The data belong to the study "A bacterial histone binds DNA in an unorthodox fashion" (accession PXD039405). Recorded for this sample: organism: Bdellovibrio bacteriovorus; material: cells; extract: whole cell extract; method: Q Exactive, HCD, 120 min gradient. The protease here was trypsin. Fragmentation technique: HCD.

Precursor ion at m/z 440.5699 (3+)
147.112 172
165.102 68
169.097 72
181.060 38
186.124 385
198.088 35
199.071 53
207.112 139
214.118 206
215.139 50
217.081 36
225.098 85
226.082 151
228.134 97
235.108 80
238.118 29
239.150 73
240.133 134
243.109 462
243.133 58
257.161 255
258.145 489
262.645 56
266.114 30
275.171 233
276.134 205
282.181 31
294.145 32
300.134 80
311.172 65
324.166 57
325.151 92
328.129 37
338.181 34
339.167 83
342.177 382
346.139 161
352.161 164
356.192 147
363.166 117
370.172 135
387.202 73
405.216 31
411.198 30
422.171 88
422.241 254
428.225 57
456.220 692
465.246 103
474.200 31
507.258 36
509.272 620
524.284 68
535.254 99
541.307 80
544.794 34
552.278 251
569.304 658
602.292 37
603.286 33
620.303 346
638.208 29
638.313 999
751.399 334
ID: NVQNLLESFQK (firm, 99%)
Molecular formula: C58H94N16O19; Calculated mass: 1318.6881 Da; Mass error: -0.2 ppm; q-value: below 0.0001; From protein: Uncharacterized protein (B9G79_14965, A0A1Z3NBH0); Position in protein: 31-41; Species: Bdellovibrio bacteriovorus; Precursor neutral mass: 1318.688 Da; Order not fixed by the main ion series: N1-V2
Ions assigned: 147.112 y(1)+; 275.171 y(2)+; 422.241 y(3)+; 509.272 y(4)+; 638.313 y(5)+; 751.399 y(6)+; 214.118 b(2)+; 342.177 b(3)+; 456.220 b(4)+; 569.304 b(5)+; 257.161 y(2)-H2O+; 258.145 y(2)-NH3+; 405.216 y(3)-NH3+; 620.303 y(5)-H2O+; 544.794 y(9)-H2O++; 324.166 b(3)-H2O+; 325.151 b(3)-NH3+; 552.278 b(5)-NH3+; 186.124 a(2)+; 428.225 a(4)+; 541.307 a(5)+; 199.071 internal ES-H2O; 207.112 internal SF-CO; 215.139 internal LE-CO; 217.081 internal ES; 228.134 internal VQ; 235.108 internal SF; 243.109 internal QN; 243.133 internal LE; 276.134 internal FQ; 356.192 internal QNL; 363.166 internal SFQ